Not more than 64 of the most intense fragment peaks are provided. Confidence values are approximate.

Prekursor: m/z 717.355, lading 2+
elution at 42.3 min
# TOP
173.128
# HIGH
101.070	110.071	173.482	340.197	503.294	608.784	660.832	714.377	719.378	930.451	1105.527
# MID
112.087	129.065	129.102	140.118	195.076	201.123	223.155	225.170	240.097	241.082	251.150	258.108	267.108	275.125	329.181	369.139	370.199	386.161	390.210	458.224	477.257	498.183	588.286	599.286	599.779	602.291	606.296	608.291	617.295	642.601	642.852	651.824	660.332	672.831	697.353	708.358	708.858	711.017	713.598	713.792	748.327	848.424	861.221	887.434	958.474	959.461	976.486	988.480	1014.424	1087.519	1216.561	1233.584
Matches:
* SLQEQEIEHHLA	99%
Elemental formula: C61H96N18O22 | Calculated monoisotopic mass: 1432.6947 Da | Bond coverage: 9 of 11 | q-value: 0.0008 | From protein: Coiled-coil domain-containing protein 50 (CCDC50, Q8IVM0) | Position in protein: 32-43 | Species: Homo sapiens | Neutral mass: 1432.695 Da | Residues whose order the peaks leave open: S1-L2, H10-L11
Matched peaks:
  101.070 imm(Q)
  110.071 imm(H)
  173.128 a2+
  201.123 b2+
  223.155 internal HL-CO
  240.097 internal QE-H2O
  251.150 internal HL
  258.108 internal QE
  267.108 internal EH
  275.125 internal HH
  329.181 b3+
  340.197 y3+
  458.224 b4+
  477.257 y4+
  588.286 y5-H2O+
  606.296 y5+
  608.291 y10-H2O++
  608.784 y10-NH3++
  617.295 y10++
  672.831 b11++
  719.378 y6+
  848.424 y7+
  958.474 y8-H2O+
  959.461 y8-NH3+
  976.486 y8+
  1087.519 y9-H2O+
  1105.527 y9+
  1216.561 y10-NH3+
  1233.584 y10+

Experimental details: The biological source of the sample is Homo sapiens. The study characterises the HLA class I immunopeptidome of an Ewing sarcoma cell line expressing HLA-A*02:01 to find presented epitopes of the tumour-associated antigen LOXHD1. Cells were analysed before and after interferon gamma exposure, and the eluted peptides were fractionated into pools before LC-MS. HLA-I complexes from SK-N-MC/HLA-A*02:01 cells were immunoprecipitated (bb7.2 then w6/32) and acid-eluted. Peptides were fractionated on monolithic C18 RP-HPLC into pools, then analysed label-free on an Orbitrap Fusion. The sample: run type: fraction series; strain: SK-N-MC expressing HLA-A*02:01; material: cells; health: Ewing sarcoma; treatment: interferon gamma; dose: 100 IU/mL; time: 24 h; extract: HLA class I peptides (bb7.2 immunoprecipitation); fraction: 6. The analysis was done without digesting the sample with a protease. Instrument = Orbitrap Fusion; fragmentation = HCD.